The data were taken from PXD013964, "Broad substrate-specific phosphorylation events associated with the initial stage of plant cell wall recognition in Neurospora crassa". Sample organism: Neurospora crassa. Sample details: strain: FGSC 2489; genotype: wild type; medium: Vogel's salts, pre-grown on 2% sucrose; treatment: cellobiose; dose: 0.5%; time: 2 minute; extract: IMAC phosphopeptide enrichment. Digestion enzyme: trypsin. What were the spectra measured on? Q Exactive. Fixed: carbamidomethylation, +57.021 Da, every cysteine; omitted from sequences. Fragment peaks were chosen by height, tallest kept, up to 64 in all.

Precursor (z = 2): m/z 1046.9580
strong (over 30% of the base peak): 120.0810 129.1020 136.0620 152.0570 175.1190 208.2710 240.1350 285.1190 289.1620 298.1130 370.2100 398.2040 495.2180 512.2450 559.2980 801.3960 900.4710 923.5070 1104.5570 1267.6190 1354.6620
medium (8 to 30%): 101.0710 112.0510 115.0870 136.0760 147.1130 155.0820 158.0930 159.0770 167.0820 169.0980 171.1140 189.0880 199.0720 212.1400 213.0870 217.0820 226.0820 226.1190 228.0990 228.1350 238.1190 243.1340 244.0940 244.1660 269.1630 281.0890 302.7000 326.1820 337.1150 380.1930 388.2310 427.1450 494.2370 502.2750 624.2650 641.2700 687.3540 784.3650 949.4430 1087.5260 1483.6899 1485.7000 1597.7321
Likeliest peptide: TGS(+79.97)GLNESYGFVNQGNVNR - probable, 90%; else T(+79.97)GSGLNESYGFVNQGNVNR - outside chance, 5%
The fragments leave the site open.
Modifications: phosphorylation on S3 | Formula: C84H130N27O34P | Protein's organism: Neurospora crassa | Precursor neutral mass: 2091.901 Da | Residues whose order the peaks leave open: T1-G2, S3-L5, G10-F11
Matched peaks, assuming the first:
101.0710 → imm. Q
120.0810 → imm. F
136.0760 → imm. Y
158.0930 → y1-17
159.0770 → b2
171.1140 → GL internal
175.1190 → y1
189.0880 → ES-28 internal
199.0720 → ES-18 internal
217.0820 → ES internal
226.0820 → NE-18 internal
228.0990 → b3-98
228.1350 → LN internal
244.0940 → NE internal
285.1190 → b4-98
289.1620 → y2
388.2310 → y3
398.2040 → b5-98
502.2750 → y4
512.2450 → b6-98
559.2980 → y5
687.3540 → y6
784.3650 → y7-17
801.3960 → y7
900.4710 → y8
1087.5260 → y10-17
1104.5570 → y10
1267.6190 → y11
1354.6620 → y12
1483.6899 → y13
1597.7321 → y14